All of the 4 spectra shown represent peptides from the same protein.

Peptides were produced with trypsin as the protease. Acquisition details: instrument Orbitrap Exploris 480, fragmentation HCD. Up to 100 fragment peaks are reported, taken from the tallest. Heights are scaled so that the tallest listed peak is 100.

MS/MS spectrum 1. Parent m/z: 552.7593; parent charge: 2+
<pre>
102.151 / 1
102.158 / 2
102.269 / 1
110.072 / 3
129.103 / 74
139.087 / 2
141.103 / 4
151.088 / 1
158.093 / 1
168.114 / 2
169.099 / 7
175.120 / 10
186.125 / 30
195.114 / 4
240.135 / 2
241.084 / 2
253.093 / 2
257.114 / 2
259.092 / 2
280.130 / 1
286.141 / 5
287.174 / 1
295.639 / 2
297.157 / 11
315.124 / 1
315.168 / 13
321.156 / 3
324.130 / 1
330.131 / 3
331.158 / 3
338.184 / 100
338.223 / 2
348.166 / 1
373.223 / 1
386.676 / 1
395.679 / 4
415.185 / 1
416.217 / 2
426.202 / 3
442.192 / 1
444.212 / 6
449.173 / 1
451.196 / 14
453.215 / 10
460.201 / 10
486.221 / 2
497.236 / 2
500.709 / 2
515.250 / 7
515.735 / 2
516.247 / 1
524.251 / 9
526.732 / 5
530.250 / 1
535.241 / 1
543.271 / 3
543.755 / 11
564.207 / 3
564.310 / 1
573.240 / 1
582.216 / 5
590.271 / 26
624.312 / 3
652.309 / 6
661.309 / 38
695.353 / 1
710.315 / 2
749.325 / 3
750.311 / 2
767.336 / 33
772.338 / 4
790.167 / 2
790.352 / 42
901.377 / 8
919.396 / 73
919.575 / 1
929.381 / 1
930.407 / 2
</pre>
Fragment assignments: 110.072: imm. H, 158.093: y1-17, 168.114: b2-18, 169.099: b2-17, 175.120: y1, 186.125: b2, 241.084: int. EE-18, 253.093: int. HD, 259.092: int. EE, 287.174: a3, 295.639: y4^2, 297.157: b3-18, 315.168: b3, 321.156: y2-17, 324.130: int. AHD, 330.131: int. EEA, 331.158: y5^2, 338.184: y2, 386.676: y6-18^2, 395.679: y6^2, 416.217: a4, 426.202: b4-18, 444.212: b4, 451.196: y7-18^2, 453.215: y3, 460.201: y7^2, 497.236: b5-18, 515.250: b5, 515.735: y8-17^2, 524.251: y8^2, 543.755: precursor-18^2, 573.240: y4-17, 590.271: y4, 624.312: a6, 652.309: b6, 661.309: y5, 749.325: b7-18, 750.311: b7-17, 767.336: b7, 772.338: y6-18, 790.352: y6, 901.377: y7-18, 919.396: y7, 930.407: b8
Possible sequences:
#1 GKEEAHDYR: confident

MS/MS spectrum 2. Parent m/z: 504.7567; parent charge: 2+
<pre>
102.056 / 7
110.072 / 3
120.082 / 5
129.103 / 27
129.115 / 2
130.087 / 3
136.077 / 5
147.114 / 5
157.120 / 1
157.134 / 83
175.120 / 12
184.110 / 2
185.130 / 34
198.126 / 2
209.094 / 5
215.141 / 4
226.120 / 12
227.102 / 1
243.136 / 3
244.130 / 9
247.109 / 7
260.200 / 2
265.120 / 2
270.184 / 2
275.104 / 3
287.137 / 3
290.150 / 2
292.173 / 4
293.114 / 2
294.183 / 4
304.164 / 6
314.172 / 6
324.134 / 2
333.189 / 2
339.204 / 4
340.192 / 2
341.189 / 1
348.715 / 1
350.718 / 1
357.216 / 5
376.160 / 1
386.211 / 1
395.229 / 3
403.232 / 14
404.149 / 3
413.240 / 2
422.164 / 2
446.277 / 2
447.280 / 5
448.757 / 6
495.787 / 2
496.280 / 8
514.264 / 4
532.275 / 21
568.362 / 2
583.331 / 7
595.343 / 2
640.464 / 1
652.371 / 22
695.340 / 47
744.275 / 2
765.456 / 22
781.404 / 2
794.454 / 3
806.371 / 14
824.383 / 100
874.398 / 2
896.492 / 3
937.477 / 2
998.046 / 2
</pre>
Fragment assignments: 102.056: imm. E, 129.115: imm. R, 136.077: imm. Y, 157.134: a2, 175.120: y1, 185.130: b2, 215.141: int. IE-28, 243.136: int. IE, 265.120: int. EY-28, 275.104: int. EY-18, 287.137: y2-17, 293.114: int. EY, 304.164: y2, 314.172: b3, 403.232: y3, 514.264: y4-18, 532.275: y4, 695.340: y5, 806.371: y6-18, 824.383: y6
Possible sequences:
#1 AIEYEVER: confident
Likely co-fragmented peptide: DKLGVTTFK [z=2] - 147.114: y1, 244.130: b2, 294.183: y2, 357.216: b3, 395.229: y3, 496.280: y4, 652.371: y6, 765.456: y7

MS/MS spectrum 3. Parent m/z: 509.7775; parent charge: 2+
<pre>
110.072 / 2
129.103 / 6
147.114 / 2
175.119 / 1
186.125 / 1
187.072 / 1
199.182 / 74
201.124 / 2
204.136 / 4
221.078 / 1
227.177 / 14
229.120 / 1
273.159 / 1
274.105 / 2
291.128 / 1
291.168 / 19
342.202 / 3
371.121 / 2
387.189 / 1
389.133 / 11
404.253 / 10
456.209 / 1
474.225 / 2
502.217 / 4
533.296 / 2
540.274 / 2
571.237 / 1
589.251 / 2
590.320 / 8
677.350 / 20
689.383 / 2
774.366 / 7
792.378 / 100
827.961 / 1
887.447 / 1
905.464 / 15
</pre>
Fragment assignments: 129.103: y1-18, 147.114: y1, 186.125: y2-18, 187.072: int. GE, 199.182: a2, 201.124: int. IS, 204.136: y2, 227.177: b2, 229.120: int. ID, 273.159: y3-18, 274.105: int. SGE, 291.168: y3, 342.202: b3, 387.189: int. SGEI, 389.133: int. DSGE, 404.253: y4, 533.296: y5, 590.320: y6, 677.350: y7, 774.366: y8-18, 792.378: y8, 887.447: y9-18, 905.464: y9
Possible sequences:
#1 LIDSGEISGK: confident

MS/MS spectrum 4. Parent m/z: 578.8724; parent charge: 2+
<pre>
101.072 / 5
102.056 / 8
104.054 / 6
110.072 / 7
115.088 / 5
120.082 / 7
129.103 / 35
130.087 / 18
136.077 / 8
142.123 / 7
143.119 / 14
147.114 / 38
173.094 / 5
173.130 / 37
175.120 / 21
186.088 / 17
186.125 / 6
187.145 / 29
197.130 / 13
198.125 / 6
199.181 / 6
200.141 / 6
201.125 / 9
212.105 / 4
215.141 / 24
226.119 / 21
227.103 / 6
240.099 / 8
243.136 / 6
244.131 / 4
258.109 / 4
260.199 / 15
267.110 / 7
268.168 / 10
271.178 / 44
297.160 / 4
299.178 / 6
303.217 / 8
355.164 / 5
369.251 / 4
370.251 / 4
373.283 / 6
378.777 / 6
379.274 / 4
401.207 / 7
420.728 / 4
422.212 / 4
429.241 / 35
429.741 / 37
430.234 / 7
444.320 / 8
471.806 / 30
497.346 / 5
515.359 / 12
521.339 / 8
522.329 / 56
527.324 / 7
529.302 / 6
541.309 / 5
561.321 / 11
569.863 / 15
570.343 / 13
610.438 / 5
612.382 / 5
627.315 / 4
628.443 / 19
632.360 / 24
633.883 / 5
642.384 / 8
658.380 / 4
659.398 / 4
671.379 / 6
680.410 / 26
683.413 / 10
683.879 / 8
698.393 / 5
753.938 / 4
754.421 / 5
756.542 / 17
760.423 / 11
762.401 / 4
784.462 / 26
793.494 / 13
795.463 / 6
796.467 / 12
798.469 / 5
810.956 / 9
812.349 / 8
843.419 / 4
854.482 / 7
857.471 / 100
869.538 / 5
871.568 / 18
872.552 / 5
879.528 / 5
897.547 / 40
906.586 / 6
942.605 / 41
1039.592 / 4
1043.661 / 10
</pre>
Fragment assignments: 129.103: y1-18, 130.087: y1-17, 147.114: y1, 187.145: a2, 197.130: b2-18, 215.141: b2, 260.199: y2, 268.168: b3-18, 369.251: int. LAAL, 373.283: y3, 378.777: y7^2, 401.207: b4, 444.320: y4, 471.806: y9^2, 515.359: y5, 522.329: y10^2, 529.302: b5, 569.863: precursor-18^2, 628.443: y6, 642.384: b6, 756.542: y7, 784.462: b8, 871.568: y8, 879.528: b9-18, 897.547: b9, 942.605: y9, 1043.661: y10
Possible sequences:
#1 LTADKLAALIK: confident
Likely co-fragmented peptide: AGGIPQAMAALR [z=2] - 175.120: y1, 186.088: b3, 561.321: y5, 632.360: y6, 760.423: y7, 857.471: y8

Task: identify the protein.
Aspartyl/glutamyl-tRNA(Asn/Gln) amidotransferase subunit B (gatB, A0A4P6HP37, Solidesulfovibrio carbinolicus).

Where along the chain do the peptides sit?
AIEYEVER (226-233), GKEEAHDYR (263-271), LTADKLAALIK (367-377), LIDSGEISGK (378-387).

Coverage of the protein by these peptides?
The coverage comes to 38 of 476 residues, or 8%.